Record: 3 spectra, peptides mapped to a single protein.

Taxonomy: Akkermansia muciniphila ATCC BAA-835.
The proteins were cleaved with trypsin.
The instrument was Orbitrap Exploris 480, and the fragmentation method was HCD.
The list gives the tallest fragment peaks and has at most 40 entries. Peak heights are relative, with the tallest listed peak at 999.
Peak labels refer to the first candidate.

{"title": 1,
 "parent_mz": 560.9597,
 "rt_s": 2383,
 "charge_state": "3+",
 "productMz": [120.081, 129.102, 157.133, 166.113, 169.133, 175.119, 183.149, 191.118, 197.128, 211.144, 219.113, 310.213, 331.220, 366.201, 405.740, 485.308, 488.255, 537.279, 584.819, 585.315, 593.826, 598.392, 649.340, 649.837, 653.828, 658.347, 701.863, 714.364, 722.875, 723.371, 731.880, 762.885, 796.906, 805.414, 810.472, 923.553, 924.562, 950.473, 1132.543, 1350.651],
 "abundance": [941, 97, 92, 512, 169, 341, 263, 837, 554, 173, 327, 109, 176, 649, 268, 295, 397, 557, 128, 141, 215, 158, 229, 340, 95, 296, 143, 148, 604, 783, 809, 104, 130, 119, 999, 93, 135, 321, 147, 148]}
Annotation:
y1 +R	175.119
y2 +R	331.220
y2++	166.113
y5++ +WVD	366.201
y9++	593.826
y10++ +E	658.347
y11++ +F	731.880
y11+++	488.255
y12++ +F	805.414
y12+++	537.279
b2 +AF	219.113
b8	950.473
b11 +WVD	1350.651
y5-NH3	714.364
y9-H2O++	584.819
y9-NH3++	585.315
y10-H2O++	649.340
y10-NH3++	649.837
y11-H2O++	722.875
y11-NH3++	723.371
y12-NH3++	796.906
a2	191.118
Imm-F	120.081
What it could be: {"AFFEAIRDWVDRR": 0.99}

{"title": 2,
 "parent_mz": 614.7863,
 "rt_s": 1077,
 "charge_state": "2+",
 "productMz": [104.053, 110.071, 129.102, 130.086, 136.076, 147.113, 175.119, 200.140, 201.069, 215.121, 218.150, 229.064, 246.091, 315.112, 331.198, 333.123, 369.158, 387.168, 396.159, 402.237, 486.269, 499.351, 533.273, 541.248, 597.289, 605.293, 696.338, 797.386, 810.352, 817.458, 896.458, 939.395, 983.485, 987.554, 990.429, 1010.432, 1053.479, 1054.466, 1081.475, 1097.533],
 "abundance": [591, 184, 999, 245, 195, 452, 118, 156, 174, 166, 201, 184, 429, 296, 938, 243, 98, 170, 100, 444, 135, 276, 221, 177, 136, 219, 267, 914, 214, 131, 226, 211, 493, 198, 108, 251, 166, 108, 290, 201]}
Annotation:
y1 +K	147.113
y3 +PS	331.198
y4 +A	402.237
y5 +M	533.273
y6 +Y	696.338
y7 +T	797.386
y8 +V	896.458
y9 +S	983.485
y10 +N	1097.533
b2 +MN	246.091
b3 +S	333.123
y1-H2O	129.102
y1-NH3	130.086
b2-NH3	229.064
b3-H2O	315.112
internal MAPS	387.168
internal TYM	396.159
Imm-M	104.053
Imm-Y	136.076
What it could be: {"MNSVTYMAPSK": 0.90}

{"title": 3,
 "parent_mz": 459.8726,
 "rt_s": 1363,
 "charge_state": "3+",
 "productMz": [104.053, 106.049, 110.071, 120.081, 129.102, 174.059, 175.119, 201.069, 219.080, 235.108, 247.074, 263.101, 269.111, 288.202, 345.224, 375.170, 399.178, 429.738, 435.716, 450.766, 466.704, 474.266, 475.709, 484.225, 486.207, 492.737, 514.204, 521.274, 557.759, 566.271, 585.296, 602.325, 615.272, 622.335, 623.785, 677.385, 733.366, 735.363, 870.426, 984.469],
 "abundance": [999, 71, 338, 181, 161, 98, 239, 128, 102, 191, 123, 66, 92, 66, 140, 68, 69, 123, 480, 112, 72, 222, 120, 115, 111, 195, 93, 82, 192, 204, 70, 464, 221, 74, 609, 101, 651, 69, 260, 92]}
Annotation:
y1 +R	175.119
y3 +AV	345.224
y4 +E	474.266
y5 +Q	602.325
y6 +M	733.366
y7 +H	870.426
y7++	435.716
y8 +N	984.469
y8++	492.737
y9++ +F	566.271
y10++ +D	623.785
b2 +MD	247.074
y5-NH3	585.296
y8-NH3++	484.225
y9-NH3++	557.759
y10-NH3++	615.272
a2	219.080
internal DF-CO	235.108
internal DF	263.101
internal FNH	399.178
internal DFNH	514.204
Imm-M	104.053
Imm-H	110.071
Imm-F	120.081
What it could be: {"MDFNHMQEAVR": 0.99}

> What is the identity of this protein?
cysteine-S-conjugate beta-lyase (Amuc_2102, B2UPN3).

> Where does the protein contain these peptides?
AFFEAIRDWVDRR (68-80), MDFNHMQEAVR (149-159), MNSVTYMAPSK (224-234).

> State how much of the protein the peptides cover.
9%, that is 35 of 400 residues.